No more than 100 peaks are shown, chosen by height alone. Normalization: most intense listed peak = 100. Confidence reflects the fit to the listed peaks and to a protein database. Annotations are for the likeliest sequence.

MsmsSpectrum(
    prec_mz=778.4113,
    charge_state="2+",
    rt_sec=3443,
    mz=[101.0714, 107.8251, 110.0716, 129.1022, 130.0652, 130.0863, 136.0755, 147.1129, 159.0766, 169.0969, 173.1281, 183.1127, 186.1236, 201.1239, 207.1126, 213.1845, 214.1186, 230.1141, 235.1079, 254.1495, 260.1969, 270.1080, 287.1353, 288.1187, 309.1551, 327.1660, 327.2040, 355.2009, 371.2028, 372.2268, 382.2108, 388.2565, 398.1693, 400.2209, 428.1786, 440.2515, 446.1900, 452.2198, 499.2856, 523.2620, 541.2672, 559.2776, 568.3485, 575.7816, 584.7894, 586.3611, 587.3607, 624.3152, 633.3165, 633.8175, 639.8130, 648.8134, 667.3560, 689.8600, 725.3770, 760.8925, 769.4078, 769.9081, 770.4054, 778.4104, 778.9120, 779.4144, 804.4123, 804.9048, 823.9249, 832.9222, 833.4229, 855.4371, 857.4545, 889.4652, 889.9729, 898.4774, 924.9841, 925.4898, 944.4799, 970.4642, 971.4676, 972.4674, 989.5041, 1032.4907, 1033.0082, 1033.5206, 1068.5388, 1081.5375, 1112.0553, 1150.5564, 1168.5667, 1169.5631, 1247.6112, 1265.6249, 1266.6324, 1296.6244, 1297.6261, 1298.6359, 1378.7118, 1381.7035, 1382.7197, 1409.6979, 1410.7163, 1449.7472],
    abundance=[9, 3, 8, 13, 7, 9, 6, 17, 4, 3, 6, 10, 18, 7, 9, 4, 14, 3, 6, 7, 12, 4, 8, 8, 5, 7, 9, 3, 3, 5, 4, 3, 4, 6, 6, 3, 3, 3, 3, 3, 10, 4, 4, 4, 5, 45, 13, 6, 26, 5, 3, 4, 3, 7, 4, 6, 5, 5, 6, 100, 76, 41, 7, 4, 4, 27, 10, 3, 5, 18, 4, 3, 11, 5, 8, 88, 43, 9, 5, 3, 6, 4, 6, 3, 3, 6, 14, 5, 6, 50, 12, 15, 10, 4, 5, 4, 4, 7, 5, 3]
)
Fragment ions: 147.1129 y1 | 260.1969 y2 | 388.2565 y3 | 586.3611 y5 | 889.4652 y8 | 235.1079 b2 | 398.1693 b3 | 667.3560 b5 | 855.4371 b7 | 970.4642 b8 | 1168.5667 b10 | 584.7894 b10^2+ | 1296.6244 b11 | 648.8134 b11^2+ | 1409.6979 b12 | 129.1022 y1-H2O | 130.0863 y1-NH3 | 568.3485 y5-H2O | 1150.5564 b10-H2O | 575.7816 b10-H2O^2+ | 639.8130 b11-H2O^2+ | 207.1126 a2 | 769.4078 p-H2O^2+ | 778.4104 p^2+ | 309.1551 internal PTQ-H2O | 327.1660 internal PTQ | 440.2515 internal PTQI | 101.0714 imm(Q) | 136.0755 imm(Y) | 587.3607 y5 iso1 | 769.9081 p-H2O^2+ iso1 | 770.4054 p-H2O^2+ iso2 | 778.9120 p^2+ iso1 | 779.4144 p^2+ iso2 | 971.4676 b8 iso1 | 972.4674 b8 iso2 | 1169.5631 b10 iso1 | 1297.6261 b11 iso1 | 1298.6359 b11 iso2
Candidate: SFYIRSTDPTQIK
Probability correct: 99%
Elemental formula: C70H110N18O22
Cleavages seen: 8 of 12
Measured neutral mass: 1554.808 Da
Likely also present: LSASEALGSAALPSHSSAISQHSK/3 at m/z 779.40, with 201.1239 b2 | 371.2028 y3 | 857.4545 y8 | 944.4799 y9 | 1081.5375 y10 | 1265.6249 y12 | 1378.7118 y13 | 1449.7472 y14

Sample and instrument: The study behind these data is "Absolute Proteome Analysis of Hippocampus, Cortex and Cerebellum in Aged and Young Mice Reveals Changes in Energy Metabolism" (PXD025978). Sample species: Mus musculus. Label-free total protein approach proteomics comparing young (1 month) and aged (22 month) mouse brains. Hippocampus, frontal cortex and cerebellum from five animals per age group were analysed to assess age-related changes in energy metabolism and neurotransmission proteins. Sample conditions: strain: C57BL/10J; extract: SDS lysate, MED FASP LysC and trypsin digest. Enzyme used for proteolysis: trypsin. For these measurements the instrument was Q Exactive HF and fragmentation was done by HCD.